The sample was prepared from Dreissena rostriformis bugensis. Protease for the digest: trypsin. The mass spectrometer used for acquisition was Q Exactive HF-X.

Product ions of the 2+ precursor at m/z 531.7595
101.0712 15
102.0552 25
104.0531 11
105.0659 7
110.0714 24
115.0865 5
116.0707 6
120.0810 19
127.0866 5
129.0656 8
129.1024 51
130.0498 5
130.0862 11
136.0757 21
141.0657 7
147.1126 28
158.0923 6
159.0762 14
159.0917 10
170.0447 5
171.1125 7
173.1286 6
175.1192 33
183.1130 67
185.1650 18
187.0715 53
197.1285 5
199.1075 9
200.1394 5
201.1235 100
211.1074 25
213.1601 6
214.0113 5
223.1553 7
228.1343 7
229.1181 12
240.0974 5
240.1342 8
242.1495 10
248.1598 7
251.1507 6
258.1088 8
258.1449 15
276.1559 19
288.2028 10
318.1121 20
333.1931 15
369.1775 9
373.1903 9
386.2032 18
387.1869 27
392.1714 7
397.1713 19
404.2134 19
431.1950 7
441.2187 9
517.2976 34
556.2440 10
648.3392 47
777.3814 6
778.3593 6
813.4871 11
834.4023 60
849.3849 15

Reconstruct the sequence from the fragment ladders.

At charge 2+, a precursor m/z of 531.7595 gives a neutral mass of 1061.504 Da.

y series (read from the C-terminus; start 19.018, water plus a proton):
y1 147.1126: +128.0948 = K
y2 276.1559: +129.0433 = E
y3 404.2134: +128.0575 = Q
y4 517.2976: +113.0842 = L/I
y5 648.3392: +131.0416 = M
y6 777.3814: +129.0422 = E
y7 834.4023: +57.0209 = G
Interval from the last y ion to the full peptide (MH+): 228.11 = possibly D + L/I, or E + V, or M + P (order not shown)

These steps get as far as {228.11}GEMLQEK, leaving the gaps open. Each L may be isoleucine.

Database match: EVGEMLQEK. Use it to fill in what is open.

The gap of 228.11 is EV, calculated 228.111.
Whole peptide: calculated 1061.506 Da, measured 1061.504.

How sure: firm
Labelled peaks:
147.1126: y1+
276.1559: y2+
404.2134: y3+
517.2976: y4+
648.3392: y5+
777.3814: y6+
834.4023: y7+
229.1181: b2+
129.1024: y1-H2O+
130.0862: y1-NH3+
386.2032: y3-H2O+
387.1869: y3-NH3+
211.1074: b2-H2O+
397.1713: b4-H2O+
102.0552: a1+
201.1235: a2+
258.1449: a3+
159.0762: int GE-CO
187.0715: int GE
240.0974: int QE-H2O
242.1495: int LQ
258.1088: int QE
318.1121: int GEM
373.1903: int MLQ
431.1950: int GEML
101.0712: immonium Q
104.0531: immonium M